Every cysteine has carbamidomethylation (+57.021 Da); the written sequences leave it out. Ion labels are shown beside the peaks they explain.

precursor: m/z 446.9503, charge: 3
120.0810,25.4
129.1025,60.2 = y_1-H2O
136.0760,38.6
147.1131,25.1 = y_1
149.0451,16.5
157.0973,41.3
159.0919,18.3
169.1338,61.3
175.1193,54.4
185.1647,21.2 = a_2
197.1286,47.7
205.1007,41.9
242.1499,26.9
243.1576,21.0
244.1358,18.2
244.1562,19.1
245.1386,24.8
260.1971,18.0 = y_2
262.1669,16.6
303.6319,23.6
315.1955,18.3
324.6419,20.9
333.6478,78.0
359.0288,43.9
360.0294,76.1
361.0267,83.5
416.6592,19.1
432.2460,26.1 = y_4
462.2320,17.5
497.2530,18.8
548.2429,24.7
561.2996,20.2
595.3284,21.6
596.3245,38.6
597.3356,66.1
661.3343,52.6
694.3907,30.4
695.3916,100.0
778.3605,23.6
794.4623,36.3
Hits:
1. VLKPLIDKGDIK, probability 0.55
Measured neutral mass: 1337.829 Da

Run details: The origin of the sample is Moorella thermoacetica ATCC 39073. The sample: strain: ATCC 39073. Protein cleavage by trypsin. Measured on Orbitrap Fusion Lumos (HCD).